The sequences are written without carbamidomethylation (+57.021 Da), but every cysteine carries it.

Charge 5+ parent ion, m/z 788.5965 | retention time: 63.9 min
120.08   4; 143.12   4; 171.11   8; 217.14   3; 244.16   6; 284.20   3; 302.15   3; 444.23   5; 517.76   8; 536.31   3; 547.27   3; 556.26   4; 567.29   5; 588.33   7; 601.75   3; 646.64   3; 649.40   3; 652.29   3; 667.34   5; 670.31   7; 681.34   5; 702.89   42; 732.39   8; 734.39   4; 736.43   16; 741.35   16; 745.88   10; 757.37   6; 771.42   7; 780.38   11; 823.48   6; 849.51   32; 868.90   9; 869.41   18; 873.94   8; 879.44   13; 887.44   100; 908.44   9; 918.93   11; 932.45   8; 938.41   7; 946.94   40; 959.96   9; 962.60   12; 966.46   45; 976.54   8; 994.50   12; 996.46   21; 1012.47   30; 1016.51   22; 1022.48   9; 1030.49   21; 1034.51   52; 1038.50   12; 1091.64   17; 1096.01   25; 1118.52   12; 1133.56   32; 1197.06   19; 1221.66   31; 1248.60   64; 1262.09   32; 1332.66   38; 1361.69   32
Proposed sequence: VAIMGVGGLGHLAIQFAHAMGCDVTAIDVFPDKEAEAK
Confidence: 60%
Close rivals: none found
Neutral mass: 3937.946 Da
Peak identities:
immonium F: 120.08
a2: 143.12
b2: 171.11
b3: 284.20
int. IMG: 302.15
y8^2: 444.23
y9^2: 517.76
y5: 547.27
y10^2: 567.29
y12^2: 681.34
y8: 887.44
y9: 1034.51
y11: 1248.60
y12: 1361.69

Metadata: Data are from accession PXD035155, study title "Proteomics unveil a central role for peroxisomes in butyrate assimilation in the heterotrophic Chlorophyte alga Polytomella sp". The sample comes from Polytomella sp. SAG 198.80. Recorded for this sample: strain: SAG 198.80; material: cells; medium: HAP medium with acetate (1 gC/L); time: exponential growth phase. Peptides were generated by digestion with trypsin. Which instrument? Q Exactive HF.